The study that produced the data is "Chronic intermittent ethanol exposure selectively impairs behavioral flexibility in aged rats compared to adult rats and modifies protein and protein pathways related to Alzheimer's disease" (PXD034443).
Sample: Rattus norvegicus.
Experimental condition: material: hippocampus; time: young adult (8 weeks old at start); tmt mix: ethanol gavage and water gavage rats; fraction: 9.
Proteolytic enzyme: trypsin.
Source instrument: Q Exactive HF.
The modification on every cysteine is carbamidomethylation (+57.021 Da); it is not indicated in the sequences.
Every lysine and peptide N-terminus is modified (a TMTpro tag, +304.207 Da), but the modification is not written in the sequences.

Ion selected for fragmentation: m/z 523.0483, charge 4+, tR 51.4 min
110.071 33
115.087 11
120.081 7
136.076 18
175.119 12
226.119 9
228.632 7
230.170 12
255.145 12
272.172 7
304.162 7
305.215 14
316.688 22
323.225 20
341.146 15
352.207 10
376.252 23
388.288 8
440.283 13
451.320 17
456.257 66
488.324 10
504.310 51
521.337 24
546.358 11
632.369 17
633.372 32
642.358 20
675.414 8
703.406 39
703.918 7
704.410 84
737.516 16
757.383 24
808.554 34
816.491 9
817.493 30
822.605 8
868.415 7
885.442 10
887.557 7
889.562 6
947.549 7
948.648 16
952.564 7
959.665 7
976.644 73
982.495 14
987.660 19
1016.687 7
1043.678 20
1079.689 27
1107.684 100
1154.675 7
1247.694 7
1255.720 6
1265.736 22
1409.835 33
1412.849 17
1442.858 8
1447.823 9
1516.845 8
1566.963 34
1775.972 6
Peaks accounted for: 175.12 is y1 +R, 272.17 is y2 +P, 456.26 is y4 +PS, 228.63 is y4 2+, 642.36 is y6 +SV, 757.38 is y7 +D, 885.44 is y8 +Q, 982.50 is y9 +P, 376.25 is b1 +A, 808.55 is b2 +K, 976.64 is b4 +PA, 1107.68 is b5 +M, 1447.82 is b8 +PQD, 255.15 is y2-NH3, 868.42 is y8-NH3, 1516.85 is b9-H2O, 948.65 is a4, 1079.69 is a5, 341.15 is internal-PQD, 305.22 is intact tag
Peptide matches:
1) AKPAMPQDSVPSPR - 0.99
Molecular formula: C79[13C]14H155N21[15N]4O26S
Calculated monoisotopic mass: 2088.1647 Da
Precursor error: -0.3 ppm
Protein match: ATP-citrate synthase (Acly, P16638)
Residues: 469-482
Precursor neutral mass: 2088.164 Da